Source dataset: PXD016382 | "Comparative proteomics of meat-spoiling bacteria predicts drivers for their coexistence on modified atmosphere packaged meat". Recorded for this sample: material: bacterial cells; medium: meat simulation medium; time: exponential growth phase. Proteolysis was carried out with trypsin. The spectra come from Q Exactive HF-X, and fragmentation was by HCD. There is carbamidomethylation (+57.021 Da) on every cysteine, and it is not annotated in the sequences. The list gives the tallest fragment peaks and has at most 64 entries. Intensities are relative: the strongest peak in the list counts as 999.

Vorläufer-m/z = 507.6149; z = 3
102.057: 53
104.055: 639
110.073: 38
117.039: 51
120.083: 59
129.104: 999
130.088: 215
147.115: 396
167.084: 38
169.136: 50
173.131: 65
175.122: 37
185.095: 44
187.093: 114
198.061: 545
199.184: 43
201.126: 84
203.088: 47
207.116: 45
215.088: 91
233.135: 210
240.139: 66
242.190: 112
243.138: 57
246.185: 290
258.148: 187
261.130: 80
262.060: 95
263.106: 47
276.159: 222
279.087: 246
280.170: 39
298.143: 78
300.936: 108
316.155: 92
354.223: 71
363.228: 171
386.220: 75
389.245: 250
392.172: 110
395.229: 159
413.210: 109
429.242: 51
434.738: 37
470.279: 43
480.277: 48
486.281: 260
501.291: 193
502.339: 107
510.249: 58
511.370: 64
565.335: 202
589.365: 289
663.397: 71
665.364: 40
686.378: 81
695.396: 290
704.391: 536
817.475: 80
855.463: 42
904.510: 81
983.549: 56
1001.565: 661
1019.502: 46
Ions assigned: 147.12 y1 +K | 276.16 y2 +E | 389.25 y3 +L | 589.37 y5 +SL | 704.39 y6 +D | 817.48 y7 +I | 904.51 y8 +S | 1001.57 y9 +P | 501.29 y9^2 | 565.34 y10^2 +K | 695.40 y12^2 +M[Oxidation]I | 279.09 b2 +MM[Oxidation] | 392.17 b3 +I | 1019.50 b9 | 129.10 y1-18 | 130.09 y1-17 | 258.15 y2-18 | 686.38 y6-18 | 983.55 y9-18 | 663.40 y12-64^2 | 215.09 b2-64 | 486.28 parent-64^3 | 167.08 internal PS-18 | 173.13 internal SI-28 | 185.10 internal PS | 201.13 internal SI | 233.14 internal M[Oxidation]I-28 | 242.19 internal IK | 243.14 internal LE | 261.13 internal M[Oxidation]I | 298.14 internal SID-18 | 316.16 internal SID | 413.21 internal PSID | 429.24 internal IDSL | 102.06 imm(E) | 104.06 imm(M)
Candidates, best first: {"MM[Oxidation]IKPSIDSLLEK": 0.95}
PTMs: oxidation on M2; Chemical formula: C66H117N15O21S2; Monoisotopic mass: 1519.7990 Da; Explained intensity: 74%; Cleavages seen: 12 of 12; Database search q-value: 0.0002; Protein match: DNA-directed RNA polymerase subunit omega (rpoZ, A0A291KIU7); Protein's organism: Brochothrix thermosphacta; Precursor neutral mass: 1519.823 Da; Order not shown by the fragments: none